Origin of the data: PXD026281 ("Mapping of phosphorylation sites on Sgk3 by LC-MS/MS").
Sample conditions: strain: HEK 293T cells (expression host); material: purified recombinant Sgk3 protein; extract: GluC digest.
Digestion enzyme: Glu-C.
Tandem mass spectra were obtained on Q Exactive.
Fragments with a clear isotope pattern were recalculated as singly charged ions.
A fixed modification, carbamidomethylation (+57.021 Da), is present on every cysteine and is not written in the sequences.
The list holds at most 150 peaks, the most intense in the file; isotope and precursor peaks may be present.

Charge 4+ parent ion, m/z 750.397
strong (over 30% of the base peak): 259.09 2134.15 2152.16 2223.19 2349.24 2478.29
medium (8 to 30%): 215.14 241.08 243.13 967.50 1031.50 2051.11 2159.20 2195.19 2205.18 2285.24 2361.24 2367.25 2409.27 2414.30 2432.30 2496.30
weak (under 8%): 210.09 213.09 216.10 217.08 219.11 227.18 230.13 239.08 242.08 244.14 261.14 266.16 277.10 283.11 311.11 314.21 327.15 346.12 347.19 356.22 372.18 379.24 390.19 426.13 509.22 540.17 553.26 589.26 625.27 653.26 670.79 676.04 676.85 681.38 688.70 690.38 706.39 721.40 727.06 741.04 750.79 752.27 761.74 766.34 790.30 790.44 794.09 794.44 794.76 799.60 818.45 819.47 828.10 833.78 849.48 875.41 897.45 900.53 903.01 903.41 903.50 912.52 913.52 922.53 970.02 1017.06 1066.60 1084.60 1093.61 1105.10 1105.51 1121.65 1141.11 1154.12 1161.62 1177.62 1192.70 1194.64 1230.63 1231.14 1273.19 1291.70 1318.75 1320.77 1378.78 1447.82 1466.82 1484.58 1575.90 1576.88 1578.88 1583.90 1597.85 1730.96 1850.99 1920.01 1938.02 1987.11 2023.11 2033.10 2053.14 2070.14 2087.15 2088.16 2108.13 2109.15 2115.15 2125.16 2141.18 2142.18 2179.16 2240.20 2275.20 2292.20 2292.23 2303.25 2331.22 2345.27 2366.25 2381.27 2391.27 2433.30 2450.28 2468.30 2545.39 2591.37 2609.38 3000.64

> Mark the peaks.
y(2) +EE (277.10), y(3) +L (390.19), b(2) +M(+15.99)Y (311.11), b(3) +D (426.13), b(4) +N (540.17), b(5) +I (653.26), b(6) +L (766.34), b(7) +H (903.41), b(8) +K (1031.50), b(13) (1597.85), b(16) +PGV (1850.99), b(17) +S (1938.02), b(18) +L (2051.11), b(19) +T (2152.16), b(20) +A (2223.19), b(21) +W (2409.27), b(22) +S (2496.30), b(23) +I (2609.38), y(2)-H2O (259.09), y(3)-H2O (372.18), b(5)-CH4SO (589.26), b(8)-CH4SO (967.50), b(17)-H2O (1920.01), b(18)-CH4SO (1987.11), b(18)-H2O (2033.10), b(18)-H2O++ (1017.06), b(19)-CH4SO (2088.16), b(19)-H2O (2134.15), b(20)-CH4SO (2159.20), b(20)-H2O (2205.18), b(21)-CH4SO (2345.27), b(21)-H2O (2391.27), b(22)-CH4SO (2432.30), b(22)-H2O (2478.29), b(23)-CH4SO (2545.39), b(23)-H2O (2591.37), a(2) (283.11), a(5) (625.27), a(7) (875.41), a(18) (2023.11), a(20) (2195.19), a(21) (2381.27), a(22) (2468.30), int LT (215.14), int IL (227.18), int LE (243.13), int HK (266.16), int LSL (314.21), int ILE (356.22), int LHK (379.24), int LE iso1 (244.14), b(22)-CH4SO iso1 (2433.30)

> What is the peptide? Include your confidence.
M(+15.99)YDNILHKPLSLRPGVSLTAWSILEE (98%)

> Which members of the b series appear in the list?
b2, b3, b4, b5, b6, b7, b8, b13, b16, b17, b18, b19, b20, b21, b22 and b23.